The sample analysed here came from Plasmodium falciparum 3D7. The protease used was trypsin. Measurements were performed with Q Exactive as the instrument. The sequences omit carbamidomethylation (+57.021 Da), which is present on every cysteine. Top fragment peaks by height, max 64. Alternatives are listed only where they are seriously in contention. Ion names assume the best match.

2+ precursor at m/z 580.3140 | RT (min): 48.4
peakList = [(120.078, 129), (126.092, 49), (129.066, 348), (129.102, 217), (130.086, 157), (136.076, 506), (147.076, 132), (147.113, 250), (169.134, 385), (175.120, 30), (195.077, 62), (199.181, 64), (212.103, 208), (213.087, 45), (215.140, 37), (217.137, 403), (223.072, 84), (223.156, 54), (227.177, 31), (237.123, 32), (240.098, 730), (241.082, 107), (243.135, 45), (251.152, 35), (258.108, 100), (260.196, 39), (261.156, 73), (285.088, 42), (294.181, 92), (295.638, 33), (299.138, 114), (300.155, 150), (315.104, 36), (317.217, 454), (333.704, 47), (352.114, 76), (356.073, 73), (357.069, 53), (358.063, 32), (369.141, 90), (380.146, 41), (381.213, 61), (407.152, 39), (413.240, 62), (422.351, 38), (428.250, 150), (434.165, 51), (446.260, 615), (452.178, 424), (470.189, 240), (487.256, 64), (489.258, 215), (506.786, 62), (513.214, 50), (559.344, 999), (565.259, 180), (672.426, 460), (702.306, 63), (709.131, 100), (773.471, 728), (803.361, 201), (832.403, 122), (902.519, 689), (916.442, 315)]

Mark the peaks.
147.113 y1 +K
260.196 y2 +L
317.217 y3 +G
446.260 y4 +E
559.344 y5 +I
672.426 y6 +L
773.471 y7 +T
902.519 y8 +E
258.108 b2 +EQ
129.102 y1-H2O
130.086 y1-NH3
428.250 y4-H2O
506.786 y9-H2O(2+)
240.098 b2-H2O
241.082 b2-NH3
369.141 b3-H2O
470.189 b4-H2O
215.140 internal TL
243.135 internal IE
300.155 internal IEG
413.240 internal LIEG

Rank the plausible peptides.
EQETLIEGLK
P(correct): 0.99

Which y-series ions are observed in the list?
y1, y2, y3, y4, y5, y6, y7 and y8.

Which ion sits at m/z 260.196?
The ion y2 accounts for m/z 260.196: the last 2 residues (LK), charge 1+.

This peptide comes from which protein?
Uncharacterized protein (PF3D7_1356100, Q8IDE1), residues 422 to 431.